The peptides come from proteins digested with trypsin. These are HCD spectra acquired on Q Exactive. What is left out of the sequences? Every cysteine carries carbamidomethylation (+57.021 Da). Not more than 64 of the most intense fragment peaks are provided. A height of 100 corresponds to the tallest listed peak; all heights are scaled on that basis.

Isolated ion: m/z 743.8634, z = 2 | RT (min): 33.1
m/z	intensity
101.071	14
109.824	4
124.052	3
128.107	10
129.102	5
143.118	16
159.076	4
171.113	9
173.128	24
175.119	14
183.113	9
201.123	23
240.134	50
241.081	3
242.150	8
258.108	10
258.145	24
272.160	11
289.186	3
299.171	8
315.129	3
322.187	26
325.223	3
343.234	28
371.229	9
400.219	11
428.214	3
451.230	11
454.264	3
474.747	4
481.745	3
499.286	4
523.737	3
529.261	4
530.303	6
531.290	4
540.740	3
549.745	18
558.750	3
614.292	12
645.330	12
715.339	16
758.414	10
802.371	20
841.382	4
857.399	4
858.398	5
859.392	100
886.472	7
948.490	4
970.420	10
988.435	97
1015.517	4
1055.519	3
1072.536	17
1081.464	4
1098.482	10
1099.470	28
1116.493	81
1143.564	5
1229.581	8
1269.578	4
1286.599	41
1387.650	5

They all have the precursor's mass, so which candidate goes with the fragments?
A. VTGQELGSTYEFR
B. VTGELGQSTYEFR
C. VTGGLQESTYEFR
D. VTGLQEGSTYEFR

VTGLQEGSTYEFR (D). For the b and y ions, the match counts are 12 for A, 11 for B, 11 for C and 17 for D.

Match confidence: 99%
Labelled peaks: {"101.071": "immonium Q", "143.118": "int(GL-CO)", "159.076": "int(TG)", "171.113": "int(GL)", "173.128": "a2", "175.119": "y1", "183.113": "b2-H2O", "201.123": "b2", "240.134": "b3-H2O", "242.150": "int(LQ)", "258.108": "int(QE)", "258.145": "b3", "272.160": "int(TGL)", "299.171": "int(GLQ)", "315.129": "int(QEG)", "322.187": "y2", "343.234": "a4", "371.229": "b4", "400.219": "int(TGLQ)", "428.214": "int(GLQE)", "451.230": "y3", "499.286": "b5", "549.745": "y9-H2O²⁺", "558.750": "y9²⁺", "614.292": "y4", "715.339": "y5", "802.371": "y6", "841.382": "y7-H2O", "859.392": "y7", "970.420": "y8-H2O", "988.435": "y8", "1098.482": "y9-H2O", "1099.470": "y9-NH3", "1116.493": "y9", "1229.581": "y10", "1269.578": "y11-NH3", "1286.599": "y11", "1387.650": "y12"}